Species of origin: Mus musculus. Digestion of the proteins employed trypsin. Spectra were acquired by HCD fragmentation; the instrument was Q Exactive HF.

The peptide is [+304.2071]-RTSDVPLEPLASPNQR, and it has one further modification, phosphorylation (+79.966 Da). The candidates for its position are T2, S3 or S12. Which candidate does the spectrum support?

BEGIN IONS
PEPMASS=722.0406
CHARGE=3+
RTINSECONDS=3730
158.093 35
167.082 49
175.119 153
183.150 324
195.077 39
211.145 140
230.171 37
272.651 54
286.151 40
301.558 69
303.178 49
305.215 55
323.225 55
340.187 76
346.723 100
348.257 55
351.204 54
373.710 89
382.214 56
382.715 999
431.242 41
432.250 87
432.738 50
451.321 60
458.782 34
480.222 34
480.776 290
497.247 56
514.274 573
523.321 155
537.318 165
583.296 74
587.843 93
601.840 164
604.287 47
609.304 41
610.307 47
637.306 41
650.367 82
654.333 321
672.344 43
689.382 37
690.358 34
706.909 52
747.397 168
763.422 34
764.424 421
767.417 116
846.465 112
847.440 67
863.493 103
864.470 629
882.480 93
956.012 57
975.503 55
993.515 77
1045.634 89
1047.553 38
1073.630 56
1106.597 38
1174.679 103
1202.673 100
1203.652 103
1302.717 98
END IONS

When tested against b4++ at 382.715, b6++ at 480.776 and b4 at 764.424, the placement at S12 holds and the placement at S3 does not. Ion evidence (b4++ at 382.715, b6++ at 480.776 and b4 at 764.424) fits S12, not T2. The residue carrying it is S12: [+304.2071]-RTSDVPLEPLAS[+79.9663]PNQR.

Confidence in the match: firm, 99%
Peaks accounted for: 382.715 = b4++; 864.470 = y8-H3PO4; 514.274 = y4; 764.424 = b4; 183.150 = internal PL-CO; 654.333 = y6-H3PO4; 480.776 = b6++; 747.397 = b4-NH3; 537.318 = b7++; 601.840 = b8++; 175.119 = y1; 211.145 = internal PL; 767.417 = y7-H3PO4; 846.465 = b5-NH3; 1174.679 = a8; 863.493 = b5; 1203.652 = y11-H3PO4; 1202.673 = b8; 1302.717 = y12-H3PO4; 882.480 = b14-H3PO4++; 373.710 = b4-H2O++; 1045.634 = a7; 432.250 = b5++; 650.367 = b9++; 993.515 = y9-H3PO4; 340.187 = internal PLE; 583.296 = y5-H3PO4; 497.247 = y4-NH3; 1073.630 = b7; 305.215 = intact tag; 706.909 = b10++; 432.738 = y8-H3PO4++; 303.178 = y2; 286.151 = y2-NH3; 1106.597 = y10-H3PO4; 689.382 = p-H3PO4+++; 158.093 = y1-NH3